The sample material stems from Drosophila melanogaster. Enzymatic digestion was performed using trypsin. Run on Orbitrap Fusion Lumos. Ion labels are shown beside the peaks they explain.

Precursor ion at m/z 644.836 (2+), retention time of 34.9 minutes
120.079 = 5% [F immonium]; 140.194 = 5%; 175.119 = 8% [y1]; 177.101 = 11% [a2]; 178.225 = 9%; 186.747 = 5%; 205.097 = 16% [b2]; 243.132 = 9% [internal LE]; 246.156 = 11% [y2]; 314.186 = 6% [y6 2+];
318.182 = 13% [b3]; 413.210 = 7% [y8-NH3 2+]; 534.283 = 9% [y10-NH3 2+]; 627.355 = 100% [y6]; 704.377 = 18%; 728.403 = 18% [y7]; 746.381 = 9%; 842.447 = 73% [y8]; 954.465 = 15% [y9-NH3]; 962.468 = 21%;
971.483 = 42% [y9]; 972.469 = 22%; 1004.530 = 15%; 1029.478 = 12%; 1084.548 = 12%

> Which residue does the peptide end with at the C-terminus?
R (arginine).

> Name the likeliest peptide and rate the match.
GFLENTPQGVAR [almost certain]

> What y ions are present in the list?
y1, y2, y6, y7, y8 and y9.

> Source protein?
RE02556p (Iqsec, Q5U159), residues 792 to 803.